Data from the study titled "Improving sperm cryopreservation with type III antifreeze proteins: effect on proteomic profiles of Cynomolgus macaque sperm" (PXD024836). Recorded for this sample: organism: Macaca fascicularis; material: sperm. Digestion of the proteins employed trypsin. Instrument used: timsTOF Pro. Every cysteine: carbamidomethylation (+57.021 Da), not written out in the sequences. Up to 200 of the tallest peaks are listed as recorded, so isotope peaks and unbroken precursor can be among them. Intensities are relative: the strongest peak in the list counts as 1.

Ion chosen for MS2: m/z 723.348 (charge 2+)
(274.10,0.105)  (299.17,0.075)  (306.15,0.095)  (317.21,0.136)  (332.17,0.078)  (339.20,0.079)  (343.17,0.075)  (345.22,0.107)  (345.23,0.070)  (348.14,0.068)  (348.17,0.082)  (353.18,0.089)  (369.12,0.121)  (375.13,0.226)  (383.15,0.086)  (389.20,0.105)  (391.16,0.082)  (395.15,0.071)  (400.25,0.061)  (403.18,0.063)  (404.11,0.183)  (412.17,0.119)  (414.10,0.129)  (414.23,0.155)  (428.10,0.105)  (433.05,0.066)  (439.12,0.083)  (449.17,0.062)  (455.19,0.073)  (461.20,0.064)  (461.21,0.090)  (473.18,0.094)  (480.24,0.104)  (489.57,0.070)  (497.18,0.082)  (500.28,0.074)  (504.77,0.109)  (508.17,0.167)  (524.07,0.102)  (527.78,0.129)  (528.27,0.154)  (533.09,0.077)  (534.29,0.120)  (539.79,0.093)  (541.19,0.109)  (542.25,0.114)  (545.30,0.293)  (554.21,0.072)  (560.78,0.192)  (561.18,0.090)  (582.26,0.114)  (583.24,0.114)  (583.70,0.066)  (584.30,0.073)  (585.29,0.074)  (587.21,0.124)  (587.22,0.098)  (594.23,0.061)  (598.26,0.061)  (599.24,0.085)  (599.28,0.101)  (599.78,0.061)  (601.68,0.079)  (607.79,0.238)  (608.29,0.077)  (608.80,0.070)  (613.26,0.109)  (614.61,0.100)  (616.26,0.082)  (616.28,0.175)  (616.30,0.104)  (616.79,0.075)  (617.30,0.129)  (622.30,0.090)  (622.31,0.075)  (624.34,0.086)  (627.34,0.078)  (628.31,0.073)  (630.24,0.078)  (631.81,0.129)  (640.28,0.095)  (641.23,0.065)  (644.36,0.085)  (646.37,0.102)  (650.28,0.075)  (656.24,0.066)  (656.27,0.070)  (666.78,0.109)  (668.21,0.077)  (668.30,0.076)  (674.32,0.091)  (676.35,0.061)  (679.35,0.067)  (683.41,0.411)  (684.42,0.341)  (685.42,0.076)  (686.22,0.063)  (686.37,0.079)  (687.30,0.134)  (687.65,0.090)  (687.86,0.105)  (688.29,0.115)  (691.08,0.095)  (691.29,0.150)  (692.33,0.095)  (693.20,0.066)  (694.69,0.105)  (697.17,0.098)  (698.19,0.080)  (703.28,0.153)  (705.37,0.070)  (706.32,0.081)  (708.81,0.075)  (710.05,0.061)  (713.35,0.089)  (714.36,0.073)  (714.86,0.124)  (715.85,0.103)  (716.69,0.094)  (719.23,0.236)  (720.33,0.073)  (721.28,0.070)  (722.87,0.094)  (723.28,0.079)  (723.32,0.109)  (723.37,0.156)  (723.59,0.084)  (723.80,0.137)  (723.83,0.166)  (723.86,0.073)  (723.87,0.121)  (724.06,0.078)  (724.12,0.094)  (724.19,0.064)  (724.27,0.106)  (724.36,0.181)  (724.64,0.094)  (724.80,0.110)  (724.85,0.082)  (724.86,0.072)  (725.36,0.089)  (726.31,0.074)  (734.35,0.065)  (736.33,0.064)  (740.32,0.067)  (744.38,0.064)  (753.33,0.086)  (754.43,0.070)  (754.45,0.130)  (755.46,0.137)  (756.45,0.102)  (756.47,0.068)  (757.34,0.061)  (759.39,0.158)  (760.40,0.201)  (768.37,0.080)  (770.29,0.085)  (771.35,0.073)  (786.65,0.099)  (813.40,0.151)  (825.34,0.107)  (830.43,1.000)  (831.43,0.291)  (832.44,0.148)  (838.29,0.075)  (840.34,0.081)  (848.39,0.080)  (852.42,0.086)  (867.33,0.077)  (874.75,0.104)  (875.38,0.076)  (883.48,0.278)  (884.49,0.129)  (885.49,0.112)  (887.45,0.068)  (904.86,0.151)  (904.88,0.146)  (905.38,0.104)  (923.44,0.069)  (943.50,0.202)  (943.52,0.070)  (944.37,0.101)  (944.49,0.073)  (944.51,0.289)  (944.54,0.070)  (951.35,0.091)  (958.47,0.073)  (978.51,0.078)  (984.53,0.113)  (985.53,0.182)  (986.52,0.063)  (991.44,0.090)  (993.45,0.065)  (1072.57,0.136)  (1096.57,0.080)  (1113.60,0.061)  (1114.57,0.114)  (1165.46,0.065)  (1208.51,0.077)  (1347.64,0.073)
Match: VDCQLADVNNIGK
Confidence: 0.99
Lower-ranked matches: none
Calculated mass: 1444.6980 Da | Bonds covered: 8 of 12 | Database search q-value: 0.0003 | Neutral mass: 1444.681 Da | Termini: one end was not made by the enzyme
Annotation: {"317.21": "y3 +IGK", "545.30": "y5 +NN", "644.36": "y6 +V", "759.39": "y7 +D", "830.43": "y8 +A", "943.50": "y9 +L", "616.30": "y11++ +CQ", "375.13": "b3 +VDC", "616.26": "b5 +QL", "687.30": "b6 +A", "414.23": "y4-NH3", "528.27": "y5-NH3", "627.34": "y6-NH3", "813.40": "y8-NH3", "607.79": "y11-NH3++", "598.26": "b5-H2O", "599.24": "b5-NH3", "608.29": "y11-NH3++ M+1", "616.79": "y11++ M+1", "831.43": "y8 M+1"}